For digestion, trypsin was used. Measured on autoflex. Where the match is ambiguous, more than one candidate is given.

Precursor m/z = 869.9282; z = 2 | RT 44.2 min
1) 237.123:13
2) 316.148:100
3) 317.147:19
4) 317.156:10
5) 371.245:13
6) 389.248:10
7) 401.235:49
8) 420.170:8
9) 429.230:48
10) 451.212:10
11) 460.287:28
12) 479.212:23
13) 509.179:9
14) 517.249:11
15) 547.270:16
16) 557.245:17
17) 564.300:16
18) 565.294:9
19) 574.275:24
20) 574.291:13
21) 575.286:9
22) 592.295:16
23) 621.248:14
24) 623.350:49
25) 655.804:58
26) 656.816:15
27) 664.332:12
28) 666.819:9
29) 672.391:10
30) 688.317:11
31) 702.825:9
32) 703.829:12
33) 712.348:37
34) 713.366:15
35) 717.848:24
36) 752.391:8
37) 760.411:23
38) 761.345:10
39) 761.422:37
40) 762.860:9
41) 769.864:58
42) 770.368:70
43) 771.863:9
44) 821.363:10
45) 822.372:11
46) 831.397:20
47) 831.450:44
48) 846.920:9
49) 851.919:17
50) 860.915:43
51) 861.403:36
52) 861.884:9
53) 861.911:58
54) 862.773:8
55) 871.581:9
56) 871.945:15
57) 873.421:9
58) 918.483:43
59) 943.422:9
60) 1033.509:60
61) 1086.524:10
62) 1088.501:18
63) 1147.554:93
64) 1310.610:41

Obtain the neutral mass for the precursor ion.
Neutral mass: 1737.842 Da; formula: (m/z − 1.00728) × 2.

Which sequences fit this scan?
SLDLYNDSAHYALTR - confident, 99%

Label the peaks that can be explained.
316.148 b3, 371.245 y3-H2O, 389.248 y3, 401.235 a4, 429.230 b4, 460.287 y4, 517.249 y9++, 564.300 a5, 574.275 y10++, 574.291 b5-H2O, 592.295 b5, 623.350 y5, 655.804 y11++, 688.317 b6-H2O, 703.829 y12-NH3++, 712.348 y12++, 760.411 y6, 761.345 y13-NH3++, 769.864 y13++, 770.368 y13++ iso1, 821.363 b7, 822.372 b7 iso1, 831.450 y7, 860.915 precursor-H2O++, 861.403 precursor-NH3++, 861.911 precursor-NH3++ iso1, 918.483 y8, 1033.509 y9, 1147.554 y10, 1310.610 y11

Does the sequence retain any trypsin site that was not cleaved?
None present.

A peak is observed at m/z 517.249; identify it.
What appears at m/z 517.249 is y9++, namely the last 9 residues (DSAHYALTR), charge 2+.